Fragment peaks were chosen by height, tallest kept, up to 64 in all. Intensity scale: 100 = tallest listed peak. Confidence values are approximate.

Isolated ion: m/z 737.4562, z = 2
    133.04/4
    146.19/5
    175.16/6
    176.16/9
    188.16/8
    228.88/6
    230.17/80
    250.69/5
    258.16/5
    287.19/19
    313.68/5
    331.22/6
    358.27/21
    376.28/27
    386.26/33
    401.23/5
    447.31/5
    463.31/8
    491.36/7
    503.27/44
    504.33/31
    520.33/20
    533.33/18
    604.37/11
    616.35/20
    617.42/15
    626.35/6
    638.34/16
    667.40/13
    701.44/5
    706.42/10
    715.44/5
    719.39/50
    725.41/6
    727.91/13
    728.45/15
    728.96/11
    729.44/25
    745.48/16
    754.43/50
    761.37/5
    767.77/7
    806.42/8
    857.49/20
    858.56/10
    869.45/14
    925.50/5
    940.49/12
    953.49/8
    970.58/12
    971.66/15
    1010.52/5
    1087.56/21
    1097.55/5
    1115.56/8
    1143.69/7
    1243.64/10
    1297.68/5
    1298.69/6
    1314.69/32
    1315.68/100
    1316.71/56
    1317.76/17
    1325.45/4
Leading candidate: [+229.1629]-TGDLIQIGAK[+229.1629]
Probability correct: 99%
Mods: a TMT 6/10/11-plex tag on the N-terminus and a TMT 6/10/11-plex tag on K10; Elemental formula: C60[13C]8H118N14[15N]2O19; Cleavages seen: 8 of 9; Measured neutral mass: 1472.898 Da
What each peak is: 230.17 [intact tag]; 331.22 [b1]; 358.27 [y1-H2O]; 376.28 [y1]; 447.31 [y2]; 503.27 [b3]; 504.33 [y3]; 616.35 [b4]; 617.42 [y4]; 701.44 [a5]; 728.45 [precursor-H2O^2+]; 729.44 [b5]; 745.48 [y5]; 857.49 [b6]; 858.56 [y6]; 970.58 [b7]; 1143.69 [y9]
Apparently also in the isolation window: [+229.1629]-GVFADSFGSK[+229.1629], 2+, precursor 736.91. Ions: 386.26 [b2]; 463.31 [y2]; 520.33 [y3]; 533.33 [b3]; 604.37 [b4]; 667.40 [y4]; 719.39 [b5]; 754.43 [y5]; 806.42 [b6]; 869.45 [y6]; 940.49 [y7]; 953.49 [b7]; 1010.52 [b8]; 1087.56 [y8]; 1097.55 [b9]

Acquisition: Sample origin: Lacticaseibacillus rhamnosus. Experimental condition: strain: BS-Pro-8 (KCTC 15876BP); material: bacterial vesicles (extracellular vesicles and cell-derived vesicles, pooled); method: TMT 6-plex, nano-LC C18, Orbitrap Exploris 480; tmt channels: extracellular vesicles and cell-derived vesicles. Protease: trypsin. Fragmentation technique: HCD.